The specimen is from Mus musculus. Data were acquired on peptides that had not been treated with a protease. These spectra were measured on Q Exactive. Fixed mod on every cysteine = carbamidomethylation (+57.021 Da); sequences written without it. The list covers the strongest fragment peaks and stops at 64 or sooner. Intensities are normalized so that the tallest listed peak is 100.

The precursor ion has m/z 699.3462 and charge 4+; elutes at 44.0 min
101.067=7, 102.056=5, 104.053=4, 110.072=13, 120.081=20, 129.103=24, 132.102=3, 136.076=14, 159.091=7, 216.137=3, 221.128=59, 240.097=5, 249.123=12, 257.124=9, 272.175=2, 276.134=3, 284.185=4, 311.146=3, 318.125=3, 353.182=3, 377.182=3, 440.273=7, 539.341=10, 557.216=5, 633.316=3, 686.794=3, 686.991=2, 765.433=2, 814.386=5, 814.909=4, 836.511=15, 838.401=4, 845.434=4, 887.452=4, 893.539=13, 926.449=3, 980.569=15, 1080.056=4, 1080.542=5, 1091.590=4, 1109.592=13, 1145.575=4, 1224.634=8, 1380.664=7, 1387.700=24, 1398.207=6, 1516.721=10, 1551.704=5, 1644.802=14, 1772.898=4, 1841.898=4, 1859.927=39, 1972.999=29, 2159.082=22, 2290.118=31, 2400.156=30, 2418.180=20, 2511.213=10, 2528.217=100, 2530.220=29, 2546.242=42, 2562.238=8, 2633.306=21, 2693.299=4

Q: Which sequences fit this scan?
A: TFQQMWISKQEYDESGPSIVHRK
Estimated confidence: confident

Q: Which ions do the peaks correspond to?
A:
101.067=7 none, 102.056=5 imm. E, 104.053=4 imm. M, 110.072=13 imm. H, 120.081=20 imm. F, 129.103=24 y1-H2O, 132.102=3 none, 136.076=14 imm. Y, 159.091=7 imm. W, 216.137=3 none, 221.128=59 a2, 240.097=5 none, 249.123=12 b2, 257.124=9 int QQ, 272.175=2 none, 276.134=3 int FQ, 284.185=4 none, 311.146=3 none, 318.125=3 int MW, 353.182=3 none, 377.182=3 b3, 440.273=7 y3, 539.341=10 y4, 557.216=5 none, 633.316=3 none, 686.794=3 none, 686.991=2 none, 765.433=2 none, 814.386=5 y14-NH3++, 814.909=4 none, 836.511=15 y7, 838.401=4 none, 845.434=4 none, 887.452=4 none, 893.539=13 y8, 926.449=3 none, 980.569=15 y9, 1080.056=4 y18++, 1080.542=5 none, 1091.590=4 y10-H2O, 1109.592=13 y10, 1145.575=4 y19++, 1224.634=8 y11, 1380.664=7 none, 1387.700=24 y12, 1398.207=6 none, 1516.721=10 y13, 1551.704=5 none, 1644.802=14 y14, 1772.898=4 y15, 1841.898=4 y16-H2O, 1859.927=39 y16, 1972.999=29 y17, 2159.082=22 y18, 2290.118=31 y19, 2400.156=30 y20-H2O, 2418.180=20 y20, 2511.213=10 none, 2528.217=100 y21-H2O, 2530.220=29 none, 2546.242=42 y21, 2562.238=8 none, 2633.306=21 none, 2693.299=4 y22

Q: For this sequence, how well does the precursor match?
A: Taking 699.3459 as the calculated m/z, the error equals +0.4 ppm.